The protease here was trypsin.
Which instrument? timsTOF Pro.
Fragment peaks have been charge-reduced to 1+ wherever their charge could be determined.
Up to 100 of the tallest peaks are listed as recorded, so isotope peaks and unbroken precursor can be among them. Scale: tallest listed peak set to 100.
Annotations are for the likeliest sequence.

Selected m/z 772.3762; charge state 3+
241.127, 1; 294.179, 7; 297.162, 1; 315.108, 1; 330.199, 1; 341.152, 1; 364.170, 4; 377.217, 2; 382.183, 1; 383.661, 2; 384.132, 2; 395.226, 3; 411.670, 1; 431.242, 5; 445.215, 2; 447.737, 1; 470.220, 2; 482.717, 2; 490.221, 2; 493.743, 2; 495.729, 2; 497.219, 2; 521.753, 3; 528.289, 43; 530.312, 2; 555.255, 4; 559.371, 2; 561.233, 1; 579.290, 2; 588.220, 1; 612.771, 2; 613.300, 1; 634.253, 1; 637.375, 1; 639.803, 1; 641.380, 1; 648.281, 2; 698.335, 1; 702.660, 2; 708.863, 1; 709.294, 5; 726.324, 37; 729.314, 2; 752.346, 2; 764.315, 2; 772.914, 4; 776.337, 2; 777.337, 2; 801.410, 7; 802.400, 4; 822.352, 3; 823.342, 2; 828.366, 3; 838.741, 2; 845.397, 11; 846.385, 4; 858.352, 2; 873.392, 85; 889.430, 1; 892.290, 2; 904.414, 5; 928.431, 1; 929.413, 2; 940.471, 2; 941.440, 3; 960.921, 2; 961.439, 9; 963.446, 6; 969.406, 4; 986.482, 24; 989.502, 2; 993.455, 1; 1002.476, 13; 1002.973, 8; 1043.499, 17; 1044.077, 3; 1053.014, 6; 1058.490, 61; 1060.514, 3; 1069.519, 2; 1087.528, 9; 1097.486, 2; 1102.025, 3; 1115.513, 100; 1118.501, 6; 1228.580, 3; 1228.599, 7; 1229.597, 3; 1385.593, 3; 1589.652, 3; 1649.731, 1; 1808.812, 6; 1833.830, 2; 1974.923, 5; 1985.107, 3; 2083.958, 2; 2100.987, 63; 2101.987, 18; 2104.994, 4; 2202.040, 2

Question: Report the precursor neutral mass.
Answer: With 1.00728 as the proton mass, (m/z − 1.00728) × 3 = 2314.107 Da.

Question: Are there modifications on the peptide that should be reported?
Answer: Yes (carbamidomethylation on C7, carbamidomethylation on C14 and carbamidomethylation on C15).

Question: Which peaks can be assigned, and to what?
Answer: y2 +FK = 294.179, y3 +H = 431.242, y4 +P = 528.289, y5 +L = 641.380, y6 +C[Carbamidomethyl] = 801.410, y7 +C[Carbamidomethyl] = 961.439, y8 +P = 1058.490, y9 +G = 1115.513, y10 +I = 1228.599, y15^2 = 904.414, y17^2 +PV = 1002.476, y18 +P = 2100.987, y19 +T = 2202.040, b9 = 940.471, b10 +F = 1087.528, y17-H2O^2 = 993.455, y18-NH3 = 2083.958, b10-H2O = 1069.519, y17^2 M+1 = 1002.973, y10 M+1 = 1229.597, y18 M+1 = 2101.987

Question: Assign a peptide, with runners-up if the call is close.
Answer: ITPPVTC[Carbamidomethyl]GNFIGPC[Carbamidomethyl]C[Carbamidomethyl]LPHFK (0.99)

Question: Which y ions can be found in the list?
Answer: y2, y3, y4, y5, y6, y7, y8, y9, y10, y15, y17, y18 and y19.

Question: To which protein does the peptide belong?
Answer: Acrosin (Acr, P23578), residues 149 to 168.